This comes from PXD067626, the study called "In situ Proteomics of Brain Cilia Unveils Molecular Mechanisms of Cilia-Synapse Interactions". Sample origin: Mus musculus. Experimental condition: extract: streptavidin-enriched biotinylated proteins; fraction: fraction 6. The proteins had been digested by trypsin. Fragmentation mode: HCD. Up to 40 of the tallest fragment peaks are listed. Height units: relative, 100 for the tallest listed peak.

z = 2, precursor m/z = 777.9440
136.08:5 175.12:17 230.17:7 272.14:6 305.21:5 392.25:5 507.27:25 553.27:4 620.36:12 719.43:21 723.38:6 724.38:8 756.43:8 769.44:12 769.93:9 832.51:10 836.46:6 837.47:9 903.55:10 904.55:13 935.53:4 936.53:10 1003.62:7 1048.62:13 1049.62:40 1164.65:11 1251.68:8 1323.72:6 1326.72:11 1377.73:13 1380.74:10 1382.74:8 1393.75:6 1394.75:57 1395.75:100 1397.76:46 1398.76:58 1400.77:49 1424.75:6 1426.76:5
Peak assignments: 175.12 = y1 +R | 553.27 = y4 +TYN | 723.38 = y6 +AV | 836.46 = y7 +I | 935.53 = y8 +V | 1048.62 = y9 +I | 392.25 = b1 +[+304.2071]-S | 507.27 = b2 +D | 620.36 = b3 +I | 719.43 = b4 +V | 832.51 = b5 +I | 903.55 = b6 +A | 272.14 = y2-NH3 | 136.08 = imm. Y | 305.21 = whole tag
Best hit: [+304.2071]-SDIVIAVTYNR, confident
Mods: a TMTpro tag on the N-terminus | Mass error: -0.2 ppm | Share of listed intensity explained: 23% | Source protein: Methylcrotonoyl-CoA carboxylase subunit alpha, mitochondrial (Mccc1, Q99MR8) | Stretches of unproven order: T8-N10